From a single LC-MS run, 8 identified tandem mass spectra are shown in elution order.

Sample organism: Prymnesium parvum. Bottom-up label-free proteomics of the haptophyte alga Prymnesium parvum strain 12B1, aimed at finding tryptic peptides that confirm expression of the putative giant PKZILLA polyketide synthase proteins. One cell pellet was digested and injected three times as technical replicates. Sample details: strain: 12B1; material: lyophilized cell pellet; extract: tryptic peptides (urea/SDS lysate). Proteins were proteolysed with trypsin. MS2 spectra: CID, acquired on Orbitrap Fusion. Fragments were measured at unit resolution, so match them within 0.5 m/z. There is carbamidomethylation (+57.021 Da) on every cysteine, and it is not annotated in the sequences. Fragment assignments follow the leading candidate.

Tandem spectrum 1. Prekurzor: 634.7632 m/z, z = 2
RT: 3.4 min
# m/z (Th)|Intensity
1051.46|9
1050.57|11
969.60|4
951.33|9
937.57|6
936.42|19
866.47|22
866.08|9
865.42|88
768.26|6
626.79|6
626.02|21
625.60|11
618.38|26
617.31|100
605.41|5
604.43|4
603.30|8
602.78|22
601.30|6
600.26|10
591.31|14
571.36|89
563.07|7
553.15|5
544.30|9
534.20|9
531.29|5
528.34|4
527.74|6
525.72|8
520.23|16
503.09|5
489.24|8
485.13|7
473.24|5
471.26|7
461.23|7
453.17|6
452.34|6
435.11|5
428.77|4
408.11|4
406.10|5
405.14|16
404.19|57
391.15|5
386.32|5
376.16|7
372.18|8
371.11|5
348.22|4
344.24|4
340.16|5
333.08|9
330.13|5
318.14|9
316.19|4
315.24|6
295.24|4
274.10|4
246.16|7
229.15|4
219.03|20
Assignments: b2 at 219.03; b3-H2O at 315.24; y3 at 318.14; b3 at 333.08; a4 at 376.16; b4 at 404.19; b4 isotope at 405.14; a5 at 473.24; y10^2+ at 525.72; y5 at 534.20; prec-H2O^2+ at 626.02; y7 at 768.26; y8 at 865.42; y9 at 936.42; y9 isotope at 937.57; b9 at 951.33; y10 at 1050.57; y10 isotope at 1051.46
Plausible peptides:
1) M[Oxidation]ANAPSM[Oxidation]SEGNK: very high
Taxon: Prymnesium parvum | Order taken from the database: M1-A2, S6-M7, S8-E9, G10-K12

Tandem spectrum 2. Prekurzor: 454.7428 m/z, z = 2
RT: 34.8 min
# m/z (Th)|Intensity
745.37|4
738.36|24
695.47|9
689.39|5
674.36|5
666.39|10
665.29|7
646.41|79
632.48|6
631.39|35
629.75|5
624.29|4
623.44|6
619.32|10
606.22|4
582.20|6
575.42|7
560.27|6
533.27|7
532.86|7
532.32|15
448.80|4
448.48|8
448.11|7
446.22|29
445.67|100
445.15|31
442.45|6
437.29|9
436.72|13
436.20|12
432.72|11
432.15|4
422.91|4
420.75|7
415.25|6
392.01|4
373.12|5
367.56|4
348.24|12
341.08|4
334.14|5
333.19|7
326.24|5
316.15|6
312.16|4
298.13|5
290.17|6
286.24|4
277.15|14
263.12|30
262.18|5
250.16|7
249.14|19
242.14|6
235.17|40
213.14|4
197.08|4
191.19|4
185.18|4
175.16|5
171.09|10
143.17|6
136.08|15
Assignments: y1 at 175.16; a2 at 235.17; y2 at 262.18; b2 at 263.12; y3 at 333.19; prec-H2O^2+ at 445.67; y5 at 575.42; a6 at 619.32; y6 at 646.41; y7 at 745.37
Plausible peptides:
1) YVAEIASR: very high
Taxon: Prymnesium parvum | Order taken from the database: E4-I5

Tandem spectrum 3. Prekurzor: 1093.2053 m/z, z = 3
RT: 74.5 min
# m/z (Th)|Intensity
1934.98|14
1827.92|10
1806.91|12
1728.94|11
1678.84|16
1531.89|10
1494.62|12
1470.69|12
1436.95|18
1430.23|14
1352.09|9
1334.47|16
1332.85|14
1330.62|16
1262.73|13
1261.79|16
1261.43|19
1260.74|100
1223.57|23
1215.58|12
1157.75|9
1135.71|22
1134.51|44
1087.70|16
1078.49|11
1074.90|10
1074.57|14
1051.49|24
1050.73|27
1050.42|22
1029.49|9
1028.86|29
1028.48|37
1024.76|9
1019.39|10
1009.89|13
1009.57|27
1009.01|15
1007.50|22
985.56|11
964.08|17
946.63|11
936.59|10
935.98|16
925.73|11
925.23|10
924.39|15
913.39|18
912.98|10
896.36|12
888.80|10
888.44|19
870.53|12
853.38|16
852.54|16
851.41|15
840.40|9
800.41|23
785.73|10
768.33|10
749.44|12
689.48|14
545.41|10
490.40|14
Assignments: y4 at 490.40; y6 at 689.48; b7 at 768.33; y14^2+ or y7-NH3 at 800.41; b15^2+ at 840.40; y8-H2O at 870.53; y8 at 888.44; b8 at 896.36; y17^2+ at 964.08; b9-NH3 at 1007.50; y18^2+ at 1028.48; b10-NH3 at 1078.49; y10 at 1087.70; y11 at 1215.58; b11 at 1223.57; b24^2+ at 1330.62; b26^2+ at 1430.23; b15 at 1678.84; b16 at 1806.91; b17 at 1934.98
Plausible peptides:
1) QAQLAQQQQAQQQQAQQQQAQAQAQAMLR: high
Taxon: Prymnesium parvum | Order taken from the database: Q1-Q7, Q9-Q11, Q13-A15, A20-Q21, A22-Q23, M27-R29

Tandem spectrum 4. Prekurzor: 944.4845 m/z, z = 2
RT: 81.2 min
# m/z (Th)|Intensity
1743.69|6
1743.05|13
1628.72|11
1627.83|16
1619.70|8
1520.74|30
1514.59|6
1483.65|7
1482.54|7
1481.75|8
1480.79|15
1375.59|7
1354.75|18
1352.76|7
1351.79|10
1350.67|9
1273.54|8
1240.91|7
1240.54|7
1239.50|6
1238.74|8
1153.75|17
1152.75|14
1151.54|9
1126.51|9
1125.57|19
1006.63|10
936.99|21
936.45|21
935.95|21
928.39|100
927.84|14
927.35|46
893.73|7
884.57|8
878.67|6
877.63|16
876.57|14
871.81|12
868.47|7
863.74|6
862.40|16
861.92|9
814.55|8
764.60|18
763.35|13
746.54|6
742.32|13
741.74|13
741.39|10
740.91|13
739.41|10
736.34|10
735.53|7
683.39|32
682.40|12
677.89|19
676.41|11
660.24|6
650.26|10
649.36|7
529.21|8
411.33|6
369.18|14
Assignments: b3 at 369.18; y5 at 649.36; b6 at 650.26; a7 at 735.53; y6 at 736.34; b7-NH3 at 746.54; b7 at 763.35; b8 at 877.63; b8 isotope at 878.67; y9 at 1125.57; y9 isotope at 1126.51; b10 at 1152.75; y10 at 1238.74
Plausible peptides:
1) LRVPPSINQFSNCLDK: high
Taxon: Prymnesium parvum | Order taken from the database: L1-V3, P4-S6, Q9-F10, N12-K16

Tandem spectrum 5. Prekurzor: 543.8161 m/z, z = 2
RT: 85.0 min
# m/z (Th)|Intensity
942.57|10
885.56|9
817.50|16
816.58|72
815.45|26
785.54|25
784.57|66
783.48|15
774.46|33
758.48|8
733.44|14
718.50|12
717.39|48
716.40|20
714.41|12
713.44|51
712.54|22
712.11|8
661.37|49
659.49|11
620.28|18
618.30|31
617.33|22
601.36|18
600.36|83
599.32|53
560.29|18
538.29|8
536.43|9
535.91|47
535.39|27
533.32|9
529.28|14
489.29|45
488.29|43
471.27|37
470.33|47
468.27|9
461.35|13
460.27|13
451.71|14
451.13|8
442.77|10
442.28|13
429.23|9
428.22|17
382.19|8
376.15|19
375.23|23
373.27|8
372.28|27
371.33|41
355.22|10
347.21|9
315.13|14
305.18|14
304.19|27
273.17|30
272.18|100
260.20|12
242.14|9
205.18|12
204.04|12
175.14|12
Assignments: y1 at 175.14; b2 at 205.18; y2 at 272.18; b3 at 304.19; a4 at 347.21; y3 at 371.33; b4 at 375.23; a5 at 460.27; y4 at 470.33; b5 at 488.29; y5 at 599.32; b6 at 617.33; y6 at 712.54; b7 at 716.40; y7 at 783.48; b8 at 815.45
Plausible peptides:
1) FGVALEVVPR: very high
Taxon: Prymnesium parvum | Order taken from the database: F1-G2

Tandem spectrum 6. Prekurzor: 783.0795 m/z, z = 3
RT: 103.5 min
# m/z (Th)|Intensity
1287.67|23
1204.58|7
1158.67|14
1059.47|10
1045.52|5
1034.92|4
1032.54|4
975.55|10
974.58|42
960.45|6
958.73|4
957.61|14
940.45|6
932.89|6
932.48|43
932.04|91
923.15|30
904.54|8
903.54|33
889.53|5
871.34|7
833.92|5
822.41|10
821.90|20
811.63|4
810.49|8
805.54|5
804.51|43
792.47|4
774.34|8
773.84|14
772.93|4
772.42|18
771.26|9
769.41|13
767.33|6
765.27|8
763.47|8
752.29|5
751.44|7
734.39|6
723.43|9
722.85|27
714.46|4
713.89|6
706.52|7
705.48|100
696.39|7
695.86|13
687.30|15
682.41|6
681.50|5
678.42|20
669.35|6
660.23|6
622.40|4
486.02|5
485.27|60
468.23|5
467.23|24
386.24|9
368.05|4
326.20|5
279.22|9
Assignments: a4 at 386.24; b5-H2O at 467.23; b5 at 485.27; b13-H2O^2+ at 678.42; b7 at 681.50; y13^2+ at 695.86; y6 at 705.48; y6 isotope at 706.52; b14-H2O^2+ at 713.89; b14^2+ at 722.85; b15-H2O^2+ at 763.47; y14^2+ at 769.41; b15^2+ at 772.42; b8-H2O at 792.47; y7 at 804.51; y7 isotope at 805.54; b8 at 810.49; b8 isotope at 811.63; b16^2+ at 821.90; y15^2+ at 833.92; y8 at 903.54; y8 isotope at 904.54; y17-H2O^2+ at 923.15; y17^2+ at 932.04; b9-NH3 at 940.45; b9 or y9-NH3 at 957.61; y9 at 974.58; y9 isotope at 975.55; y10 at 1045.52
Plausible peptides:
1) VVNTAPVEFPM[Oxidation]TAAVVPFTVNK: high
Taxon: Prymnesium parvum | Order taken from the database: V1-A5, P6-V7, P10-T12, P17-K22

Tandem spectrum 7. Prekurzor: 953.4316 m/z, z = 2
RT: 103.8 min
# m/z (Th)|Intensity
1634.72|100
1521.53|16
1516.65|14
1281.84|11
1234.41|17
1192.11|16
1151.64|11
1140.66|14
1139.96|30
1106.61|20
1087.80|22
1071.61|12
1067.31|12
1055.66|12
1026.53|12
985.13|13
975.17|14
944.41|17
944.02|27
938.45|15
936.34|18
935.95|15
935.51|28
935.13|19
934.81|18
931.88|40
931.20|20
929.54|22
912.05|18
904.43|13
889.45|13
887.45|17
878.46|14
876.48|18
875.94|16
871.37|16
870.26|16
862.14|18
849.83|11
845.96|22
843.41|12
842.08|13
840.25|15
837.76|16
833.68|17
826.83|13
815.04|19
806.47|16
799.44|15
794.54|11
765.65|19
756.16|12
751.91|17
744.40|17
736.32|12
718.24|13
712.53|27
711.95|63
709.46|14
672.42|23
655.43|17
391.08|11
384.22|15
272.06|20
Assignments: y2 at 272.06; b5 at 672.42; b7 at 871.37; prec-H2O^2+ at 944.41; y9 at 1106.61; y10 at 1234.41; b12 at 1521.53; b13 at 1634.72
Plausible peptides:
1) DVFFYQADDEQYIPR: high
Taxon: Prymnesium parvum | Order taken from the database: D1-Y5, D8-Y12, P14-R15

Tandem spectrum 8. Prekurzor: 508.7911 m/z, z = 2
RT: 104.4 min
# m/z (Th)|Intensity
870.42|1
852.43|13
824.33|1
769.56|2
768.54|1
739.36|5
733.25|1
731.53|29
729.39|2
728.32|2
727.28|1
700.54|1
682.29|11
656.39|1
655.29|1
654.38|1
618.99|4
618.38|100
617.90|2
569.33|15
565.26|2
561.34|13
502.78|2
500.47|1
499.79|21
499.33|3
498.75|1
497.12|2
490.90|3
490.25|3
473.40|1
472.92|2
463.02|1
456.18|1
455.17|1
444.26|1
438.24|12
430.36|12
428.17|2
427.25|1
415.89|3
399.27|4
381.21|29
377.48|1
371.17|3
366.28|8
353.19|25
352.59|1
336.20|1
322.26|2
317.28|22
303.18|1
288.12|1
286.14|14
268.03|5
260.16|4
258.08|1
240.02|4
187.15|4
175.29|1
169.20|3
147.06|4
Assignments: y1 at 147.06; b2-H2O at 169.20; b2 at 187.15; y2 at 260.16; b3-H2O at 268.03; b3 at 286.14; y3 at 317.28; y7^2+ at 366.28; a4 at 371.17; b4-H2O at 381.21; b4 at 399.27; y8^2+ at 415.89; y4 at 430.36; b5-H2O at 438.24; prec-H2O^2+ at 499.79; y5 at 561.34; b6-H2O at 569.33; y6 at 618.38; b7-H2O at 682.29; a8 at 729.39; y7 at 731.53; b8-H2O at 739.36; b9-H2O at 852.43
Plausible peptides:
1) EGVLGMLGLK: very high
Taxon: Prymnesium parvum | Order taken from the database: E1-G2